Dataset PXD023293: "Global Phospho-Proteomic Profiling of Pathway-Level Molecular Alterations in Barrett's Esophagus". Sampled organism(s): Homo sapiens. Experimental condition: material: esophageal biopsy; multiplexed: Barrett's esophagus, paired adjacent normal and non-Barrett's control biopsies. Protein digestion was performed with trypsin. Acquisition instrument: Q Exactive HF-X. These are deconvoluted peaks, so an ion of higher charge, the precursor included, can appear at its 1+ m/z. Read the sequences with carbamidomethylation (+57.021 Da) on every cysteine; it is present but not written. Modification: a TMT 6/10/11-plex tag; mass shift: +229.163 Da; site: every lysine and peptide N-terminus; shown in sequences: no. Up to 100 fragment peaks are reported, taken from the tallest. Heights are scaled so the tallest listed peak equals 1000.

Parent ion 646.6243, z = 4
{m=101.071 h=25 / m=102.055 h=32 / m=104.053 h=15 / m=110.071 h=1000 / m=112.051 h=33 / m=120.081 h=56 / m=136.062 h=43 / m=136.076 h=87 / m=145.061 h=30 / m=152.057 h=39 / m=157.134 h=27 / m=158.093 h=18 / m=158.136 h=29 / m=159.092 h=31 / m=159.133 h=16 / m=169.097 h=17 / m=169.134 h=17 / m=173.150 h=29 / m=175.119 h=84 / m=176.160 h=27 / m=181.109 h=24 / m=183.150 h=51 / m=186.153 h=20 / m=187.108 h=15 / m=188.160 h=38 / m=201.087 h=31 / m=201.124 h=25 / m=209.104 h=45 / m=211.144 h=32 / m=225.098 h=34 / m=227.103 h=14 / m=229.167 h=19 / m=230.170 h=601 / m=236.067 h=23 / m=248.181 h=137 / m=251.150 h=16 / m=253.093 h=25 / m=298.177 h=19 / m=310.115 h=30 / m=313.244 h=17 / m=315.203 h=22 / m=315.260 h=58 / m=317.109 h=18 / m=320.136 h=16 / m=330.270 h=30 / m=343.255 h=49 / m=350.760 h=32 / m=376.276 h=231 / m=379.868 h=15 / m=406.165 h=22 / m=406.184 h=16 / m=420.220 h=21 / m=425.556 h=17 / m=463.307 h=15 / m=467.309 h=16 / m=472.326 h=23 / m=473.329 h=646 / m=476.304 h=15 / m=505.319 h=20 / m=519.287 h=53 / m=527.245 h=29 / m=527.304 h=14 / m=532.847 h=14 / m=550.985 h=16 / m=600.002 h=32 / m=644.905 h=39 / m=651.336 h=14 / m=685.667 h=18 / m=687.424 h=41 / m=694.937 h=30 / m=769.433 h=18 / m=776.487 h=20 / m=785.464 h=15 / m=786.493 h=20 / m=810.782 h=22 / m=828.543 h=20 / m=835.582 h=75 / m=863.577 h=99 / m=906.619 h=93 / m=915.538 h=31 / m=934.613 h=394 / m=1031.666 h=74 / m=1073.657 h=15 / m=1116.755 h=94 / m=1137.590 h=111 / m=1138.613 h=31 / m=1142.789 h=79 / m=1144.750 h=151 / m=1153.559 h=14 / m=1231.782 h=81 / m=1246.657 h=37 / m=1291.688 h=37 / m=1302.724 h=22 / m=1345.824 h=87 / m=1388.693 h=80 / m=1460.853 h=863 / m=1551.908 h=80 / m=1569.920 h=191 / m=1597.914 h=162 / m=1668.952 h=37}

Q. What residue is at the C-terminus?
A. That is lysine (K).

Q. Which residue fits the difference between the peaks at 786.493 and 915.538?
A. Between the peaks lies a gap of 129.045, matching glutamate (E), for which the residue mass is 129.043.

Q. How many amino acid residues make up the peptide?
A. A total of 18 residues.

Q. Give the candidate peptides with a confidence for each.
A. IKYAPISGGDHAEVDVPK
Match confidence: almost certain, 99%

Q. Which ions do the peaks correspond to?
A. y1+ 376.276 | y2+ 473.329 | y4+ 687.424 | y5+ 786.493 | y6+ 915.538 | b1+ 343.255 | b2++ 350.760 | b3+ 863.577 | b4+ 934.613 | b5+ 1031.666 | b6+ 1144.750 | b7+ 1231.782 | b8++ 644.905 | b9+ 1345.824 | b10+ 1460.853 | b11+ 1597.914 | b12+ 1668.952 | b13+++ 600.002 | a1+ 315.260 | a3+ 835.582 | a4+ 906.619 | a6+ 1116.755 | a11+ 1569.920 | int. SG 145.061 | int. AP 169.097 | int. HA-CO 181.109 | int. PI-CO 183.150 | int. AE 201.087 | int. IS 201.124 | int. HA 209.104 | int. PI 211.144 | int. DH-CO 225.098 | int. DH 253.093 | int. PIS 298.177 | int. GDH 310.115 | int. SGGD 317.109 | int. PISGGD 527.245 | E immonium 102.055 | H immonium 110.071 | Y immonium 136.076 | cleaved tag 230.170

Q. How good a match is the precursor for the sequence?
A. The calculated m/z equals 646.6242; accordingly, the error equals +0.2 ppm.